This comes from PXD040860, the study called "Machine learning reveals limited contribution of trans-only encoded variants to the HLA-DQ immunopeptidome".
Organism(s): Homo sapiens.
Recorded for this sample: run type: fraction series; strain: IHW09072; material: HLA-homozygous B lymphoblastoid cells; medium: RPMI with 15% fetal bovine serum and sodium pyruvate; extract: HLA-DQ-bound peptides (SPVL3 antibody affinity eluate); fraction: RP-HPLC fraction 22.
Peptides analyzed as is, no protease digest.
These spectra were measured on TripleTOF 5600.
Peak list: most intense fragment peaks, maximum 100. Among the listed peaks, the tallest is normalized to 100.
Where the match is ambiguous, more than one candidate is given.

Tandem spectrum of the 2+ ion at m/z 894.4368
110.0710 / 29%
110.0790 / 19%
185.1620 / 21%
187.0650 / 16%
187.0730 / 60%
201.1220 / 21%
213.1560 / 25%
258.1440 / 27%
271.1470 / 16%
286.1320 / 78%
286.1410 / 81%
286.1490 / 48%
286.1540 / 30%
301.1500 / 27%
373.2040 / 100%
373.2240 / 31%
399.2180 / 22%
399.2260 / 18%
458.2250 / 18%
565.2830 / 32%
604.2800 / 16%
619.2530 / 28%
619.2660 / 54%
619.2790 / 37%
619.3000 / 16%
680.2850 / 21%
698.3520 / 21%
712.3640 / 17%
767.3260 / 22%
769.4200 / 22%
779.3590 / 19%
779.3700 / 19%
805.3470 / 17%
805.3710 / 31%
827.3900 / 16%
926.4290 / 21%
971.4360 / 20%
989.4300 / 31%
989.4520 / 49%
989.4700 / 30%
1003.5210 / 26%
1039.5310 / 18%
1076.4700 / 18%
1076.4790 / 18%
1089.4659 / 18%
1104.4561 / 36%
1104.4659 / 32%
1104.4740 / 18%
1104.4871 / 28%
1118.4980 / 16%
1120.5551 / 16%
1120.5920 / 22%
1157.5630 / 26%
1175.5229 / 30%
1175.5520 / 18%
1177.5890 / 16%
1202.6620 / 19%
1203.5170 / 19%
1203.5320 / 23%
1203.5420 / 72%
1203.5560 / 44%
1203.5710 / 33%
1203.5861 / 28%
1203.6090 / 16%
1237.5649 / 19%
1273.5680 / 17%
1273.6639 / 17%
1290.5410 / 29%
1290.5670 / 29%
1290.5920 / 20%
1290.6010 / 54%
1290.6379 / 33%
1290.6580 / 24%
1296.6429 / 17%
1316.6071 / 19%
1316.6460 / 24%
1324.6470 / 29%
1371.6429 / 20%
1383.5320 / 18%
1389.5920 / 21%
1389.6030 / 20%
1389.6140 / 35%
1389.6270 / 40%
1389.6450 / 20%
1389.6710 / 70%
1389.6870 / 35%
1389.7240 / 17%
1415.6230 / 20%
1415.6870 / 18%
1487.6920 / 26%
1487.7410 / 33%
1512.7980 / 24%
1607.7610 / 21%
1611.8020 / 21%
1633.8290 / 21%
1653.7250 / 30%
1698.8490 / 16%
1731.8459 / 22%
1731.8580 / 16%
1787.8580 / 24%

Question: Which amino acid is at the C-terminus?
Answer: Alanine (A)

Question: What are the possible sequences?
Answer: GEVIVDGDVVHGFYNPA
Estimated confidence: confident
Alternatives: -

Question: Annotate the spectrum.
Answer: [(110.0710, "imm. H"), (187.0730, "b2"), (258.1440, "a3"), (286.1410, "b3"), (301.1500, "y3"), (399.2260, "b4"), (805.3710, "y7"), (1120.5551, "b11"), (1175.5520, "y11"), (1177.5890, "b12"), (1273.5680, "y12-NH3"), (1290.5670, "y12"), (1324.6470, "b13"), (1371.6429, "y13-H2O"), (1389.6450, "y13"), (1487.7410, "b14"), (1787.8580, "precursor")]

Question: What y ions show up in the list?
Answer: y3, y7, y11, y12 and y13.